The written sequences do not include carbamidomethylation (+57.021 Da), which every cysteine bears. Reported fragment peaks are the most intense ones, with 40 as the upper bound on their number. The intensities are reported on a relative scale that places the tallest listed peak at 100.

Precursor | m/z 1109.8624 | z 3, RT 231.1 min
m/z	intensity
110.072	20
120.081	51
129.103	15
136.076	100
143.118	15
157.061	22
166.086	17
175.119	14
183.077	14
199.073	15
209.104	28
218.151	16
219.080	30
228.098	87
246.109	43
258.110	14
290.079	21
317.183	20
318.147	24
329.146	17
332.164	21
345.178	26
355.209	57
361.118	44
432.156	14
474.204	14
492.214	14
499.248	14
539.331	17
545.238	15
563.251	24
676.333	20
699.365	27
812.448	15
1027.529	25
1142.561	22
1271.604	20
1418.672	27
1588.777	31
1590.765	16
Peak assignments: 218.151 (y2) | 355.209 (y3) | 539.331 (y5) | 699.365 (y6) | 812.448 (y7) | 1027.529 (y9) | 1142.561 (y10) | 1271.604 (y11) | 1418.672 (y12) | 1588.777 (y14) | 246.109 (b3) | 345.178 (b4) | 492.214 (b5) | 563.251 (b6) | 676.333 (b7) | 129.103 (y1-H2O) | 157.061 (b2-H2O) | 228.098 (b3-H2O) | 474.204 (b5-H2O) | 545.238 (b6-H2O) | 317.183 (a4) | 209.104 (int HA) | 219.080 (int M[+15.9949]A) | 258.110 (int QE) | 290.079 (int CE) | 318.147 (int AVM[+15.9949]) | 329.146 (int QEA) | 332.164 (int M[+15.9949]AL) | 361.118 (int EAC) | 432.156 (int ACEA) | 110.072 (imm. H) | 120.081 (imm. F) | 136.076 (imm. Y)
Ranked matches:
#1 SSAVM[+15.9949]ALQEACEAYLVGLFEDTNLCAIHAK - 99%
Mods: oxidation on M5
Molecular formula: C143H227N37O48S3
Monoisotopic mass: 3326.5621 Da
Precursor error: +1.0 ppm
Matched intensity: 90%
Protein: Histone H3.1 (H3C1, P68431)
Taxon: Homo sapiens
Precursor neutral mass: 3326.565 Da
Residues the ladder does not order: S1-A3, Q8-V16, G17-L18, T22-N23, A26-I27, A29-K30

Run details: Sample species: Homo sapiens. The sample: material: peripheral blood mononuclear cells; treatment: inflammatory stimulation; extract: nuclear proteins; method: Q Exactive LC-MS/MS. The data were collected using HCD fragmentation.